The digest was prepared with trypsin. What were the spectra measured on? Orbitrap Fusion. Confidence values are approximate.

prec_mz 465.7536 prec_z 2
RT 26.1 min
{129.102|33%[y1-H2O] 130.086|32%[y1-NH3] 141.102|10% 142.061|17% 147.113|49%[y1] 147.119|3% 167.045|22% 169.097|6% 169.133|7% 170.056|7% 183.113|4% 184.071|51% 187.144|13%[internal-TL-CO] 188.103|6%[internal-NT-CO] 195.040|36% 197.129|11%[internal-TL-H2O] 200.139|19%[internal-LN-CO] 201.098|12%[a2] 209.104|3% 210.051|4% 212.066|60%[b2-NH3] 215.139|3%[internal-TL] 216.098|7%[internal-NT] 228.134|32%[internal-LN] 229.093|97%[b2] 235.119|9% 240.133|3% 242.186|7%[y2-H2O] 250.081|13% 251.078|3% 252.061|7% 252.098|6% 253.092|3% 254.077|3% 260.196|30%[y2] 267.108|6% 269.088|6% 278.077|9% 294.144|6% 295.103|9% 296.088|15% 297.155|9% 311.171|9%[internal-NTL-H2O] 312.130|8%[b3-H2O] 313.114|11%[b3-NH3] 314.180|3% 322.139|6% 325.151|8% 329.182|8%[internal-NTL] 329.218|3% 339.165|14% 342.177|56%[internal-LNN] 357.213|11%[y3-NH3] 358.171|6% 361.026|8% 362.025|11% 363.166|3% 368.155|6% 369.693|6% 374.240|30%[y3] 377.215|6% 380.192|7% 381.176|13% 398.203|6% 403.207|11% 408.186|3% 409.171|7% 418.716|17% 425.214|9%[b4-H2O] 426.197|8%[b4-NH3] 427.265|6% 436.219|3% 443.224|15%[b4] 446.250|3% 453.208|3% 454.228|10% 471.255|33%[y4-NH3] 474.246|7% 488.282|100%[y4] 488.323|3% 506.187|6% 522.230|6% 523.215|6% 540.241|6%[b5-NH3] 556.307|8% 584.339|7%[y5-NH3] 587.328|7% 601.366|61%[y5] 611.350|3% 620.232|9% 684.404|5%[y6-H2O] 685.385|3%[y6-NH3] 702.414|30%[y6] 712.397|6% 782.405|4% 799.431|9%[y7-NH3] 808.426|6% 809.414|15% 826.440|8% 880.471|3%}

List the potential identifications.
NNTLNNIK
ID confidence: 0.99
Runners-up: none found

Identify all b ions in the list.
b2 and b4.